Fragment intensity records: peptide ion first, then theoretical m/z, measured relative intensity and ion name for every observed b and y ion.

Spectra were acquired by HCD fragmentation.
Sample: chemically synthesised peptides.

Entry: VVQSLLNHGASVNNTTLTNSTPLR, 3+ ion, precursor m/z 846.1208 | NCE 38
175.12 472 y1
199.14 479 b2
287.17 14 y5^2
288.20 27 y2
327.20 254 b3
385.26 665 y3
414.23 130 b4
486.30 241 y4
527.32 62 b5
553.80 10 b11^2
573.34 361 y5
640.40 29 b6
666.35 10 y12^2
687.38 524 y6
754.45 13 b7
759.40 13 y14^2
788.43 999 y7
891.50 71 b8
891.96 32 y17^2
901.51 569 y8
948.53 66 b9
1002.56 584 y9
1019.56 102 b10
1103.61 213 y10
1105.58 33 y21^2
1106.60 95 b11
1169.61 17 y22^2
1205.66 46 b12
1217.65 128 y11
1319.71 65 b13
1331.69 132 y12
1430.76 35 y13
1433.75 18 b14
1517.79 65 y14
1588.83 32 y15
1645.85 79 y16

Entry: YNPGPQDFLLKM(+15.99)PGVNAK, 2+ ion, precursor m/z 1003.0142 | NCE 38
147.11 64 y1
218.15 64 y2
278.11 331 b2
332.19 480 y3
432.19 78 b4
488.28 68 y5
585.34 999 y6
732.37 78 y7
787.42 51 y14^2
860.47 60 y8
864.46 55 y16^2
973.55 97 y9

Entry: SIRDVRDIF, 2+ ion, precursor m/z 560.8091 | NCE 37
166.09 246 y1
201.12 200 b2
236.63 5 b4^2
279.17 28 y2
286.16 6 b5^2
357.22 104 b3
364.21 147 b6^2
421.73 999 b7^2
460.75 56 y7^2
472.25 673 b4
478.27 81 b8^2
517.29 22 y8^2
550.30 65 y4
571.32 113 b5
649.37 651 y5
764.39 229 y6
842.45 9 b7

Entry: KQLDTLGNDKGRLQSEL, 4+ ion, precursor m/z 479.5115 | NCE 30
132.10 707 y1
257.16 51 b2
293.66 36 b5^2
435.74 40 b8^2
442.91 26 b12^3
465.77 40 y8^2
485.27 290 b4
523.29 88 y9^2
523.29 88 b14^3
552.30 213 b15^3
580.31 237 y10^2
586.32 999 b5
589.32 226 y5
595.31 905 b16^3
596.31 210 y16^3
608.82 881 y11^2
665.36 179 y12^2
699.40 64 b6
715.88 29 y13^2
784.43 38 b14^2
802.44 67 y7
870.47 32 b8

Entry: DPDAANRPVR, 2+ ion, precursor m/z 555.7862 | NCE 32
175.12 49 y1
213.09 8 b2
328.11 18 b3
371.24 19 y3
392.23 204 y7^2
399.15 11 b4
449.75 28 y8^2
498.27 999 y9^2
936.45 14 b9

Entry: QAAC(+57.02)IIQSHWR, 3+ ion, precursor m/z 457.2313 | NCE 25
175.12 163 y1
249.63 89 y3^2
271.14 99 b3
293.15 58 y4^2
357.18 254 y5^2
361.20 328 y2
413.72 706 y6^2
470.26 970 y7^2
498.26 324 y3
550.28 999 y8^2
585.29 790 y4
585.80 862 y9^2
621.31 110 y10^2
713.35 827 y5
826.43 401 y6
939.52 71 y7

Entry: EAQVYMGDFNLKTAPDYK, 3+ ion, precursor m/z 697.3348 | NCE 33
147.11 477 y1
201.09 110 b2
310.18 999 y2
329.15 446 b3
425.20 75 y3
428.21 71 b4
522.26 515 y4
593.29 259 y5
598.82 157 y10^2
656.33 87 y11^2
684.84 380 y12^2
694.34 393 y6
750.36 438 y13^2
822.44 344 y7
831.90 539 y14^2
881.43 165 y15^2
935.52 138 y8
1049.56 144 y9
1196.63 116 y10
1311.66 77 y11
1368.68 239 y12
1499.72 65 y13

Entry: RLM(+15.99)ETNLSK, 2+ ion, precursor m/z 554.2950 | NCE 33
147.11 999 y1
234.14 461 y2
546.27 840 b4
761.36 421 b6
874.45 325 b7
961.48 240 b8

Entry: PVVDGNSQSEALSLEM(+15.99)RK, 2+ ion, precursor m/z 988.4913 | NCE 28
197.13 534 b2
296.20 317 b3
303.21 168 y2
411.22 452 b4
450.25 308 y3
579.29 293 y4
779.41 586 y6
783.38 862 y14^2
840.90 230 y15^2
890.43 999 y16^2
939.96 190 y17^2
963.53 287 y8
1092.57 187 y9
1179.60 370 y10
1197.57 260 b12
1565.76 597 y14

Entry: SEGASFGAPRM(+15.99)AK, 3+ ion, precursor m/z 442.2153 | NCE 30
147.11 69 y1
217.08 440 b2
218.15 36 y2
274.10 107 b3
309.67 47 y5^2
345.19 27 y6^2
373.70 226 y7^2
447.24 361 y8^2
490.75 558 y9^2
526.27 154 y10^2
554.78 999 y11^2
618.34 303 y5
689.38 88 y6
746.40 541 y7
893.47 92 y8
980.50 88 y9

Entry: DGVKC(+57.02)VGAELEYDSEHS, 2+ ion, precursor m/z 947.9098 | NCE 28
243.11 705 y2
272.12 153 b3
459.18 283 y4
560.25 612 b5
574.21 252 y5
659.32 686 b6
716.34 175 b7
737.27 449 y6
787.38 243 b8
812.35 960 y14^2
861.89 157 y15^2
866.32 299 y7
890.40 999 y16^2
895.39 567 b16^2
979.40 387 y8
1029.50 160 b10
1108.44 355 y9
1158.55 195 b11
1179.48 264 y10
1236.50 954 y11
1335.57 342 y12
1495.60 292 y13

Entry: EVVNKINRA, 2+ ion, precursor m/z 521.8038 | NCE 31
229.12 515 b2
246.16 45 y2
301.19 74 y5^2
328.19 61 b3
358.21 317 y6^2
360.20 296 y3
399.23 129 b7^2
407.75 441 y7^2
442.23 37 b4
457.28 151 y8^2
473.28 605 y4
477.28 148 b8^2
601.38 421 y5
683.41 30 b6
715.42 999 y6
797.45 138 b7
814.49 779 y7

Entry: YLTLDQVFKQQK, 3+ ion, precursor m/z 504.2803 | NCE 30
147.11 43 y1
275.17 41 y2
277.15 143 b2
339.70 6 y5^2
378.20 16 b3
403.23 53 y3
453.26 64 y7^2
510.78 210 y8^2
531.32 77 y4
567.32 173 y9^2
617.84 999 y10^2
618.83 73 b10^2
674.39 237 y11^2
678.39 218 y5
777.46 110 y6
905.52 46 y7
1020.55 164 y8
1133.63 18 y9

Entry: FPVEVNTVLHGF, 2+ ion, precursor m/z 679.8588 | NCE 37
166.09 655 y1
245.13 472 b2
344.20 127 b3
360.17 999 y3
473.24 445 b4
473.25 445 y4
572.31 129 b5
572.32 129 y5
606.32 62 y11^2
673.37 91 y6
787.40 229 b7
787.41 229 y7
886.47 200 b8
886.48 200 y8
1015.52 258 y9
1114.59 174 y10